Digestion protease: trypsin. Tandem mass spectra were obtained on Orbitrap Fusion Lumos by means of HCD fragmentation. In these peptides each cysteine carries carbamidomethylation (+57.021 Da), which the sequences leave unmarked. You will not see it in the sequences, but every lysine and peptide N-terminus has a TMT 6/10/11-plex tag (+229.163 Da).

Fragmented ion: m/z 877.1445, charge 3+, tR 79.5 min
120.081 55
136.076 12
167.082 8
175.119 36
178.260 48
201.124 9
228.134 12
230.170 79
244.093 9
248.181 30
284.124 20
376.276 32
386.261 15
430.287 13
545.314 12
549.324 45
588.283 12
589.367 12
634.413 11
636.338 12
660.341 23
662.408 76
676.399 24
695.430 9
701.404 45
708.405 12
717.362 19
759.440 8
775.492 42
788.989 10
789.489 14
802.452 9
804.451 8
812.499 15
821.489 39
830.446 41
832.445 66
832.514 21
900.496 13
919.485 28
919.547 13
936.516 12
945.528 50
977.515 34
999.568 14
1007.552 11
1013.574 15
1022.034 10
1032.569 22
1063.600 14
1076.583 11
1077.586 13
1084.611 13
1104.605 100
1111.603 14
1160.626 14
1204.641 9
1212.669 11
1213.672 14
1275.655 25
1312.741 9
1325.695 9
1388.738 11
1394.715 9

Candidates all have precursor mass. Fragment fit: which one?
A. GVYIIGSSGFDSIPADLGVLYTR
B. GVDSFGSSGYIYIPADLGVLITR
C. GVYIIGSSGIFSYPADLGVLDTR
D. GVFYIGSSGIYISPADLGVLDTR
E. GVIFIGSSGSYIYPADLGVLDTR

GVYIIGSSGFDSIPADLGVLYTR (A). Number of matched b and y ions: 14 for A, 2 for B, 8 for C, 2 for D and 2 for E.

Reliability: firm
Fragment assignments: 120.081 (Imm-F), 136.076 (Imm-Y), 175.119 (y1), 230.170 (whole tag), 284.124 (int(PAD)), 386.261 (b2), 549.324 (b3), 634.413 (a4), 662.408 (b4), 708.405 (y6), 775.492 (b5), 821.489 (y7), 832.514 (b6), 919.485 (y8-NH3), 919.547 (b7), 936.516 (y8), 1007.552 (y9), 1063.600 (b9), 1104.605 (y10), 1325.695 (b11), 1394.715 (b12-H2O)